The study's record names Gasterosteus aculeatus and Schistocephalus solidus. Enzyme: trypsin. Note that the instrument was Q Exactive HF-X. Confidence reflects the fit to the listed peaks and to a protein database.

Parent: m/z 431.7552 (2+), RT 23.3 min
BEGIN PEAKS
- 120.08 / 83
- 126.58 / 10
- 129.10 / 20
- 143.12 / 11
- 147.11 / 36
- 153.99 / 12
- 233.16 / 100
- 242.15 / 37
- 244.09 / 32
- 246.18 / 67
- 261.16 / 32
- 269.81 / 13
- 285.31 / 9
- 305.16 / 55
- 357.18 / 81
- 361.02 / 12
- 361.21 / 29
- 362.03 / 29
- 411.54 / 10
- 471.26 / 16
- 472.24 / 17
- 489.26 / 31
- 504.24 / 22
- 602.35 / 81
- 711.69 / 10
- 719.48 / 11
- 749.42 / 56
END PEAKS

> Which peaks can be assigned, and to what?
233.16 a2, 120.08 immonium F, 357.18 LQD internal, 602.35 y5, 246.18 y2, 749.42 y6, 242.15 LQ internal, 147.11 y1, 261.16 b2, 244.09 QD internal, 489.26 y4, 361.21 y3, 504.24 FLQD internal, 129.10 y1-H2O, 472.24 y4-NH3, 471.26 y4-H2O

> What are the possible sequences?
IFLQDVK (0.99)

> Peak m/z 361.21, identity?
At m/z 361.21: y3, corresponding to the last 3 residues (DVK), charge 1+.

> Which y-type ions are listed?
y1, y2, y3, y4, y5 and y6.

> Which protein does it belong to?
Ferritin (G3PS55, Gasterosteus aculeatus), residues 144 to 150; it is shared, with other genes numbering 7.

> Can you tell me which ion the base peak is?
mz=233.16; ion=a2; description=the first 2 residues (IF), charge 1+, minus CO